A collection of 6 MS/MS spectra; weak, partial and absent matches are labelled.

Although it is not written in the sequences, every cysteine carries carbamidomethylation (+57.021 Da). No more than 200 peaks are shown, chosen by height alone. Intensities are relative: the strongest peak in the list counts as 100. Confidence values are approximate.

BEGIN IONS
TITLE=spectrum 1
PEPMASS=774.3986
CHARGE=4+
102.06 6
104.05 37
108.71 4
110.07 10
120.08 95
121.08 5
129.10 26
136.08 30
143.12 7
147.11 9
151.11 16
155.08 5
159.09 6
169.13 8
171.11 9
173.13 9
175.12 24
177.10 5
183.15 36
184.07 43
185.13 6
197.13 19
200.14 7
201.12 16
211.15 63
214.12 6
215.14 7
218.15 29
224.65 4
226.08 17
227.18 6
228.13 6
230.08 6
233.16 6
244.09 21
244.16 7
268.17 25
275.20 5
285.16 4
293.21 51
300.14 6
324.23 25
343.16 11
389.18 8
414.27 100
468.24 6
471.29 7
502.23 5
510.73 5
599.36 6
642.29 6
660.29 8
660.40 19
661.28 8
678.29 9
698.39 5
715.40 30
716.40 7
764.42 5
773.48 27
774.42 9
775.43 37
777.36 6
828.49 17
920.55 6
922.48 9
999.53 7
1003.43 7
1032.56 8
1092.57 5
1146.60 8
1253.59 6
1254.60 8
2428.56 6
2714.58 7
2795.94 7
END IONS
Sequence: QYSPMAVNEMVPLIFAGVNGFLDSVPVAK at M+1
Chance of being right: 65%
Other candidates: QYSPMAVNEMVPLIFAGVN[Deamidated]GFLDSVPVAK, 15%; QYSPMAVN[Deamidated]EMVPLIFAGVNGFLDSVPVAK, 10%
A deamidated peptide is hard to tell from a heavier isotope of the unmodified one.
What each peak is (best match): immonium E at 102.06; immonium M at 104.05; immonium F at 120.08; immonium F isotope at 121.08; y1-H2O at 129.10; immonium Y at 136.08; y1 at 147.11; y2-H2O at 200.14; y2-NH3 at 201.12; y2 at 218.15; AGV internal at 228.13; PVA internal at 268.17; AVN internal at 285.16; PMA internal at 300.14; PLI internal at 324.23; VNE internal at 343.16; y4 at 414.27; PLIF internal at 471.29; PMAVNE internal at 642.29; b6-H2O at 660.29; b6-NH3 at 661.28; b6 at 678.29; y7 at 715.40; y7 isotope at 716.40; b7 at 777.36; y8 at 828.49; b9-NH3 at 1003.43; y10 at 1032.56; y11 at 1146.60

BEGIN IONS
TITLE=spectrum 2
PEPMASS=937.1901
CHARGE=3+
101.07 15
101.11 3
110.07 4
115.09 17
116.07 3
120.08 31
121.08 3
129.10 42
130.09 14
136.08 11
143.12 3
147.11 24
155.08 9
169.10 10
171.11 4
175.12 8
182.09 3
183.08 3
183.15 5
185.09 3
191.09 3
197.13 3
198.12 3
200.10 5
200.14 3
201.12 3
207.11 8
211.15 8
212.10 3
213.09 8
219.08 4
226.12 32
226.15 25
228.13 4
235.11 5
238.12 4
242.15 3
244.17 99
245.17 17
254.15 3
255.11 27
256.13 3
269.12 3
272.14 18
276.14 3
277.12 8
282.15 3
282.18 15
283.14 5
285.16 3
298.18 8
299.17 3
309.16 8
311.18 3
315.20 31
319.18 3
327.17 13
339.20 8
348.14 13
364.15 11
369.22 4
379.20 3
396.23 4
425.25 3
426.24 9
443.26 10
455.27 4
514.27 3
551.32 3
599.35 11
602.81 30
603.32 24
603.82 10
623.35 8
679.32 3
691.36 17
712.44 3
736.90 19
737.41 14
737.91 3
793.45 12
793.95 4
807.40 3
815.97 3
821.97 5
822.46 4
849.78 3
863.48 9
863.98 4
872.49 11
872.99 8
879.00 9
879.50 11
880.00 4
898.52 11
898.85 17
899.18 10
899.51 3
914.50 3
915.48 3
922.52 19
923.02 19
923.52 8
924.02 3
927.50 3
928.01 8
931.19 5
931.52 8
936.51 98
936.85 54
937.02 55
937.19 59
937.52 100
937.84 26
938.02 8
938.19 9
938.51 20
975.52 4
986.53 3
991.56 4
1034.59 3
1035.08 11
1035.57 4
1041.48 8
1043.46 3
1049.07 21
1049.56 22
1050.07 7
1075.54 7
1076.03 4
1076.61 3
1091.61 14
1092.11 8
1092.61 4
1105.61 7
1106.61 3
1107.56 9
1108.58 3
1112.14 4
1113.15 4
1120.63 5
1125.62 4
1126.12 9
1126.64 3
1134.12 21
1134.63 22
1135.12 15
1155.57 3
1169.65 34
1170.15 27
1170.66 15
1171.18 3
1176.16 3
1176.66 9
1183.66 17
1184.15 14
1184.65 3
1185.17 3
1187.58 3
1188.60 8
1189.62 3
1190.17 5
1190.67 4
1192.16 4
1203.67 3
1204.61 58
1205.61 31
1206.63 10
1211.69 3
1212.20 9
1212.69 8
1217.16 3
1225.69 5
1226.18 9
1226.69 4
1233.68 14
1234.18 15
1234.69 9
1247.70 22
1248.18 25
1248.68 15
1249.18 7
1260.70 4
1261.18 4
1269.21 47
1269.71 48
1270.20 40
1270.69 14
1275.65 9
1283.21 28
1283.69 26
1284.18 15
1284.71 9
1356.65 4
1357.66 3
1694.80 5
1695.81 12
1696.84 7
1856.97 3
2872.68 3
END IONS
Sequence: DRPGSFLYIRPAVIGTQPQLGVQAPK at M+1
Chance of being right: 98%
Other candidates: -
Modified residues: none; Calculated mass: 2807.5446 Da
What each peak is: immonium Q at 101.07; immonium K at 101.11; immonium F at 120.08; immonium F isotope at 121.08; y1-H2O at 129.10; y1-NH3 at 130.09; immonium Y at 136.08; AV-CO internal at 143.12; y1 at 147.11; PG internal at 155.08; PA internal at 169.10; AV internal at 171.11; QP-CO internal at 198.12; QA internal at 200.10; VQ-CO internal at 200.14; SF-CO internal at 207.11; QP internal at 226.12; y2-H2O at 226.15; VQ internal at 228.13; SF internal at 235.11; QL internal at 242.15; y2 at 244.17; y2 isotope at 245.17; b2-NH3 at 255.11; b2 at 272.14; GVQ internal at 285.16; y3-NH3 at 298.18; QLG internal at 299.17; TQP-H2O internal at 309.16; y3 at 315.20; TQP internal at 327.17; PQL internal at 339.20; PQLG internal at 396.23; y4-H2O at 425.25; y4-NH3 at 426.24; y4 at 443.26; y6 at 599.35; PQLGVQ internal at 623.35; y7 at 712.44; b13^2+ at 736.90; b13^2+ isotope at 737.41; b13^2+ 2nd isotope at 737.91; b14^2+ at 793.45; b14^2+ isotope at 793.95; b15^2+ at 821.97; b16-H2O^2+ at 863.48; b16-H2O^2+ isotope at 863.98; b16^2+ at 872.49; b16^2+ isotope at 872.99; y25^3+ at 898.52; y25^3+ isotope at 898.85; y25^3+ 2nd isotope at 899.18; b17-H2O^2+ at 927.50; b17-NH3^2+ at 928.01; precursor-NH3^3+ at 931.19; precursor-NH3^3+ isotope at 931.52; precursor^3+ at 936.85; precursor^3+ isotope at 937.19; precursor^3+ 2nd isotope at 937.52; b19^2+ at 1049.07; b20^2+ at 1105.61; b21-NH3^2+ at 1125.62; b21-NH3^2+ isotope at 1126.12; b21^2+ at 1134.12; b22^2+ at 1183.66; b10-NH3 at 1188.60; y22^2+ at 1192.16; y12-NH3 at 1206.63; y23-H2O^2+ at 1211.69; y23-NH3^2+ at 1212.20; b23^2+ at 1247.70; y24-NH3^2+ at 1260.70; y24^2+ at 1269.21; y24^2+ isotope at 1269.71; y24^2+ 2nd isotope at 1270.20; y24^2+ 3rd isotope at 1270.69; b24^2+ at 1283.21

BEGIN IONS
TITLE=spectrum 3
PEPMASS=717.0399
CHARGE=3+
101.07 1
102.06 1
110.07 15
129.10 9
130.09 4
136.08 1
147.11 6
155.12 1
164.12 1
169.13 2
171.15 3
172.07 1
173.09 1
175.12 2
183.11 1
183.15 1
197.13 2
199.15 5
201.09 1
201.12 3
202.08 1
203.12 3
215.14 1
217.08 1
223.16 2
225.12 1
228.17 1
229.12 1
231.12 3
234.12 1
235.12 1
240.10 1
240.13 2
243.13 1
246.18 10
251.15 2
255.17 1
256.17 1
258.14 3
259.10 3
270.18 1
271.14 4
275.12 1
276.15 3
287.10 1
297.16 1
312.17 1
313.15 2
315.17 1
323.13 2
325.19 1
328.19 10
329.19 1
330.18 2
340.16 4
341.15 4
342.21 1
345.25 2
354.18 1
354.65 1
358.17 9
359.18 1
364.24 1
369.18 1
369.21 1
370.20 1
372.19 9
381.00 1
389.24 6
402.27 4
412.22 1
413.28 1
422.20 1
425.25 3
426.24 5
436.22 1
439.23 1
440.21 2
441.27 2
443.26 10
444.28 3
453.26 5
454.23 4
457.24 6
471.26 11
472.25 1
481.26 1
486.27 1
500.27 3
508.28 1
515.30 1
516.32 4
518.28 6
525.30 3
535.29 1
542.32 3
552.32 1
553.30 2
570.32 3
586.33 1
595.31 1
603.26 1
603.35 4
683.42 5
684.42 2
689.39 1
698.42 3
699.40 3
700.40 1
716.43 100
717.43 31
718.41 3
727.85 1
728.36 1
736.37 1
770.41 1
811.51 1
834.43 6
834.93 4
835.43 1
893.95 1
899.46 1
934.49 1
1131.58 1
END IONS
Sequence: VMLHPVQQDECKPRPSVK at M+1
Chance of being right: 90%
Other candidates: -
Modified residues: only the fixed ones; Calculated mass: 2147.0980 Da
What each peak is: immonium Q at 101.07; immonium E at 102.06; immonium H at 110.07; y1-H2O at 129.10; y1-NH3 at 130.09; y1 at 147.11; a2 at 203.12; y2-H2O at 228.17; b2 at 231.12; y2 at 246.18; PVQ internal at 325.19; b4 at 481.26; y8^2+ at 486.27; y6 at 683.42; y6 isotope at 684.42; y12-NH3^2+ at 727.85; y12^2+ at 736.37; y7 at 811.51; y14^2+ at 834.43; y14^2+ isotope at 834.93; y14^2+ 2nd isotope at 835.43; y15-H2O^2+ at 893.95; b15-H2O^2+ at 899.46

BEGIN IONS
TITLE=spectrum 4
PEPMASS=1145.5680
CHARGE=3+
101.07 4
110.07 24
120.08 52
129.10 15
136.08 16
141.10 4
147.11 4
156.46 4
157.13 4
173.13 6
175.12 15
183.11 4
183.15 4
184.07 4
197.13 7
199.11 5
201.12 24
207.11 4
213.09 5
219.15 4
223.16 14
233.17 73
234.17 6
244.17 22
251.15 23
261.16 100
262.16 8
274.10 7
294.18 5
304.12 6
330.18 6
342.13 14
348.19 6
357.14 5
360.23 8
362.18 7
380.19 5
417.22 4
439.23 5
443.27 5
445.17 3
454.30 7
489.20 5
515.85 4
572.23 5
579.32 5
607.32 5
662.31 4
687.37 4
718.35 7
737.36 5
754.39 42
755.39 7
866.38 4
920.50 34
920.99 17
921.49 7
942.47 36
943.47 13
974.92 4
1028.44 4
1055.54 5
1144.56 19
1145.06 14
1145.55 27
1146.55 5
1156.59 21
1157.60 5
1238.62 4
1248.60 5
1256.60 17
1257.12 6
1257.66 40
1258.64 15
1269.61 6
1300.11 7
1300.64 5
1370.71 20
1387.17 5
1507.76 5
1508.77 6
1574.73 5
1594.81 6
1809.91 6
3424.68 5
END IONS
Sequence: LFVTSDATSPDEFTINTSHLTTISTPAFTYR at M+1
Chance of being right: 90%
Other candidates: -
Modified residues: none; Calculated mass: 3432.6725 Da
What each peak is: immonium H at 110.07; immonium F at 120.08; immonium Y at 136.08; VT-CO internal at 173.13; y1 at 175.12; VT-H2O internal at 183.11; TP internal at 199.11; VT internal at 201.12; PD internal at 213.09; HL-CO internal at 223.16; a2 at 233.17; a2 isotope at 234.17; HL internal at 251.15; b2 at 261.16; b2 isotope at 262.16; SDA internal at 274.10; TSD internal at 304.12; FVT-H2O internal at 330.18; PDE internal at 342.13; FVT internal at 348.19; b3 at 360.23; TPAF internal at 417.22; y3 at 439.23; b4-H2O at 443.27; PDEF internal at 489.20; y6-NH3 at 737.36; y6 at 754.39; y8 at 942.47; y8 isotope at 943.47; y9 at 1055.54; y10 at 1156.59; y10 isotope at 1157.60; y22^2+ at 1256.60; y11 at 1257.66; y23^2+ at 1300.11; y12 at 1370.71; y14 at 1594.81; y16 at 1809.91

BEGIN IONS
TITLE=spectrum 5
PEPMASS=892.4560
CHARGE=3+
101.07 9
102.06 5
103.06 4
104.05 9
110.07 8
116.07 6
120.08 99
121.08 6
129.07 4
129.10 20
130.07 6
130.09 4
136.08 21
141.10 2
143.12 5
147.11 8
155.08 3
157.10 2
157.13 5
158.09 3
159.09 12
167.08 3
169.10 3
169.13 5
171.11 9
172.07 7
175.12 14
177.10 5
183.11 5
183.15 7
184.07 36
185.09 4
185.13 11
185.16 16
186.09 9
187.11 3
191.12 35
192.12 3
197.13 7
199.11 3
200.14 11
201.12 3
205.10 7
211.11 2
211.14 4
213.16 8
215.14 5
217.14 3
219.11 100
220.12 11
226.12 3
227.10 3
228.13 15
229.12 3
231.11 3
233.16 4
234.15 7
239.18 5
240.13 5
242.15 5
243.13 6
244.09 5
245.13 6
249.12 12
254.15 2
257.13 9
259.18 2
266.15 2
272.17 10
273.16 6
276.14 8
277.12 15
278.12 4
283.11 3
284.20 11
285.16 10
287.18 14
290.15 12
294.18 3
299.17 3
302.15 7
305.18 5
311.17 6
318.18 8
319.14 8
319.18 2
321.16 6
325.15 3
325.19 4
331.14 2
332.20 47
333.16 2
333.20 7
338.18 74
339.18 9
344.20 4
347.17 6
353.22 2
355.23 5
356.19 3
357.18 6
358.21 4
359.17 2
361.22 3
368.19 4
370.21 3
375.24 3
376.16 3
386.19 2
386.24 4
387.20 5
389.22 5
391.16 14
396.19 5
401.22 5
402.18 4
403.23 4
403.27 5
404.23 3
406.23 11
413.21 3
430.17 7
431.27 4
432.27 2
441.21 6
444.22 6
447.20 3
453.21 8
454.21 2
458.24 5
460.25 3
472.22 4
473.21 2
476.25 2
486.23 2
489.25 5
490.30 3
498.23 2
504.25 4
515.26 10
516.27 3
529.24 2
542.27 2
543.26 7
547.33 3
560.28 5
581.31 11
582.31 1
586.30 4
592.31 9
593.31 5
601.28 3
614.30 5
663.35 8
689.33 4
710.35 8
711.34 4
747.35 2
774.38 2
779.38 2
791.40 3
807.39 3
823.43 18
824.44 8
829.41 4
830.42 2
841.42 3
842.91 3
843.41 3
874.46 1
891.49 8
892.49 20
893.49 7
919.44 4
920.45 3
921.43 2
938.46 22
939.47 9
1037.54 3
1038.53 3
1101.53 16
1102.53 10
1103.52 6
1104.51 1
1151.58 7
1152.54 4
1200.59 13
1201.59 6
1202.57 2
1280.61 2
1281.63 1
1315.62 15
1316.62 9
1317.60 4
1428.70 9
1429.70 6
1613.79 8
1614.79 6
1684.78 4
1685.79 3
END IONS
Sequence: FALVAGFGNLAGQIDVYDLEKDYR at M+1
Chance of being right: 90%
Other candidates: FALVAGFGN[Deamidated]LAGQIDVYDLEKDYR, 5%
A deamidated peptide is hard to tell from a heavier isotope of the unmodified one.
Modified residues: none; Calculated mass: 2673.3439 Da
What each peak is (best match): immonium Q at 101.07; immonium E at 102.06; immonium F at 120.08; immonium F isotope at 121.08; AG internal at 129.07; immonium Y at 136.08; VA-CO internal at 143.12; AL-CO internal at 157.13; y1-NH3 at 158.09; VA internal at 171.11; GN internal at 172.07; y1 at 175.12; GF-CO internal at 177.10; AL internal at 185.13; LV-CO internal at 185.16; GQ internal at 186.09; a2 at 191.12; a2 isotope at 192.12; NL-CO internal at 200.14; ID-CO internal at 201.12; GF internal at 205.10; LV internal at 213.16; b2 at 219.11; b2 isotope at 220.12; NL internal at 228.13; ID internal at 229.12; QI internal at 242.15; AGQ internal at 257.13; AGF internal at 276.14; ALV internal at 284.20; GNL internal at 285.16; NLA internal at 299.17; FGN internal at 319.14; y2-NH3 at 321.16; b3 at 332.20; b3 isotope at 333.20; y2 at 338.18; y2 isotope at 339.18; ALVA internal at 355.23; GNLA internal at 356.19; QID internal at 357.18; LAGQ internal at 370.21; GFGN internal at 376.16; a4 at 403.27; b4 at 431.27; y3 at 453.21; y3 isotope at 454.21; y4 at 581.31; y4 isotope at 582.31; y5 at 710.35; y13^2+ at 807.39; y6 at 823.43; y6 isotope at 824.44; y14^2+ at 842.91; y14^2+ isotope at 843.41; y7-NH3 at 921.43; y7 at 938.46; y7 isotope at 939.47; y8 at 1101.53; y8 isotope at 1102.53; y9 at 1200.59; y9 isotope at 1201.59; y10 at 1315.62; y10 isotope at 1316.62; y11 at 1428.70; y11 isotope at 1429.70; y13 at 1613.79; y13 isotope at 1614.79

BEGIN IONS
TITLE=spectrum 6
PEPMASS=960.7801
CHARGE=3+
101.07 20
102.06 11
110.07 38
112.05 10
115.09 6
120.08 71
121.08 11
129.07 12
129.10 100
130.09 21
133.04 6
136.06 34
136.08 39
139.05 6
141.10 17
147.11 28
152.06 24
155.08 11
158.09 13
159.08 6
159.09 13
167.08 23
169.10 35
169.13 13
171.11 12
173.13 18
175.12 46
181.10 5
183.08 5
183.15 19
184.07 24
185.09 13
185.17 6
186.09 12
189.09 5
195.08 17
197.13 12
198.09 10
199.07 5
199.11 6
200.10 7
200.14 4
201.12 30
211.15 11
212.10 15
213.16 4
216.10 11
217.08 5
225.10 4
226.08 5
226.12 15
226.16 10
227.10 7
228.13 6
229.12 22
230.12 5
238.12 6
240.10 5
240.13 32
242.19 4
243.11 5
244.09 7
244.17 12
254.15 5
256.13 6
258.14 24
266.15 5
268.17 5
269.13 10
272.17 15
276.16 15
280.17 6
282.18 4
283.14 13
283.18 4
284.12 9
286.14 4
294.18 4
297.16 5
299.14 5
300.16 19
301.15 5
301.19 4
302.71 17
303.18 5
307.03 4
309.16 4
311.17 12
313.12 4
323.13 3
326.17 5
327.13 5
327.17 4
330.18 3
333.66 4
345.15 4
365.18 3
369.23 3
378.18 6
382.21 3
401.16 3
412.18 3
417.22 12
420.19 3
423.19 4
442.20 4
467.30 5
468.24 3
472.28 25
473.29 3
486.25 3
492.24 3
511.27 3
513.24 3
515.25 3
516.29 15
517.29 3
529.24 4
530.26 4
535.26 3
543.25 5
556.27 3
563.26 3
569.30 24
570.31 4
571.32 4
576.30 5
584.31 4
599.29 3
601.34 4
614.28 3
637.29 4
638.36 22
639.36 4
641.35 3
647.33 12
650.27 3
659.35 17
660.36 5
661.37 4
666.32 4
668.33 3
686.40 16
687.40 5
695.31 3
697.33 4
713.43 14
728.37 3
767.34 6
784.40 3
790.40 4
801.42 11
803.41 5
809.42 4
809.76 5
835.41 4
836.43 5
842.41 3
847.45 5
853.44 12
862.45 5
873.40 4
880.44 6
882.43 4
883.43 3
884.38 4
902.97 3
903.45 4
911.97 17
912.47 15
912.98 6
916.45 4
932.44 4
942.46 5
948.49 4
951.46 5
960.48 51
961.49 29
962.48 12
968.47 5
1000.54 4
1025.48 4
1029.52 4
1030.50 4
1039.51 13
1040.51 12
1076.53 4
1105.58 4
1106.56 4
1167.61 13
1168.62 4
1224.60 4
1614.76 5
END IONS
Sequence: GAGTNAASHLYDDNLLKADGSAPS[Phospho]PVEK at M+2
Chance of being right: 80%
Other candidates: -
What each peak is: a2 at 101.07; immonium E at 102.06; immonium H at 110.07; b2 at 129.07; y1-H2O at 129.10; y1-NH3 at 130.09; immonium Y at 136.08; y1 at 147.11; a3 at 158.09; b3 at 186.09; GSA-H2O internal at 198.09; AGT-H2O internal at 212.10; GSA internal at 216.10; y4-NH3^2+ at 228.13; AGT internal at 230.12; SAP-H2O internal at 238.12; ADG internal at 244.09; SAP internal at 256.13; y2-H2O at 258.14; b4-H2O at 269.13; y2 at 276.16; PVE internal at 326.17; y4 at 472.28; y4 isotope at 473.29; b11-H2O^2+ at 513.24; HLYD internal at 529.24; b7 at 543.25; y12-H3PO4^2+ at 584.31; b13^2+ at 637.29; y6-H3PO4 at 638.36; y6-H3PO4 isotope at 639.36; b9 at 767.34; y15^2+ at 803.41; y9-H3PO4 at 853.44; b17-H2O^2+ at 862.45; b10 at 880.44; y10-H3PO4 at 968.47; b11-H2O at 1025.48; y11-H3PO4 at 1039.51; y11-H3PO4 isotope at 1040.51; y12-H3PO4 at 1167.61

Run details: Species of origin: Neurospora crassa. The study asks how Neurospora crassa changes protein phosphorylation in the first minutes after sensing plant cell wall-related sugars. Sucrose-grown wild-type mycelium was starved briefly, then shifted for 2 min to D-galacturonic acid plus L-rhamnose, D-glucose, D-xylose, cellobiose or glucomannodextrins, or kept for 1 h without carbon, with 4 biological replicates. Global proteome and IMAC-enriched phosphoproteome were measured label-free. The proteins were cleaved with trypsin. Acquisition instrument: Q Exactive.